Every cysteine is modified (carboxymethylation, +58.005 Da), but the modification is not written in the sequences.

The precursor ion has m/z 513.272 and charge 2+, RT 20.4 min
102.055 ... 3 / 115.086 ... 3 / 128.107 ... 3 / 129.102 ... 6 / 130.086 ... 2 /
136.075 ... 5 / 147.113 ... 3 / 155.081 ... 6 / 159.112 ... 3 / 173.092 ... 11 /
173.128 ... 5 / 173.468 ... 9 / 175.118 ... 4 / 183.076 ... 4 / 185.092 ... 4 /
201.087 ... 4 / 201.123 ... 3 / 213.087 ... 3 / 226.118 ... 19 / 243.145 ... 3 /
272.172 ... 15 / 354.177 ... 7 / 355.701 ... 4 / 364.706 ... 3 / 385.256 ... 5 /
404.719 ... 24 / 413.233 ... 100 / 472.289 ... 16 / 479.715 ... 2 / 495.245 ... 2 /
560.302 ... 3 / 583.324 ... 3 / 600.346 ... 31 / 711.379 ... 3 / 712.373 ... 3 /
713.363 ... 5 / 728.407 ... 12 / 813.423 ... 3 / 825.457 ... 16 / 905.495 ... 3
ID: EAPQQSLPR (99%)
PTMs: none
Calculated monoisotopic mass: 1024.5302 Da
Share of listed intensity explained: 80%
Bonds covered: 7 of 8
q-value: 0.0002
Residues whose order the peaks leave open: E1-A2
Labelled peaks: 102.055 a(1)+ | 173.092 a(2)+ | 173.128 int(SL-CO) | 175.118 y(1)+ | 183.076 b(2)-H2O+ | 201.087 b(2)+ | 201.123 int(SL) | 226.118 int(PQ) | 272.172 y(2)+ | 354.177 int(PQQ) | 355.701 y(6)-H2O++ | 364.706 y(6)++ | 385.256 y(3)+ | 404.719 y(7)-NH3++ | 413.233 y(7)++ | 472.289 y(4)+ | 583.324 y(5)-NH3+ | 600.346 y(5)+ | 711.379 y(6)-NH3+ | 728.407 y(6)+ | 825.457 y(7)+

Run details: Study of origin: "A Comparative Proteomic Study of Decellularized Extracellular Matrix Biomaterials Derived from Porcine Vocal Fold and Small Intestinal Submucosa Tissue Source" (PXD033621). The biological source of the sample is Sus scrofa. The sample: material: vocal fold; treatment: decellularized. The protein sample was treated with trypsin for digestion. MS/MS acquired on Orbitrap Fusion.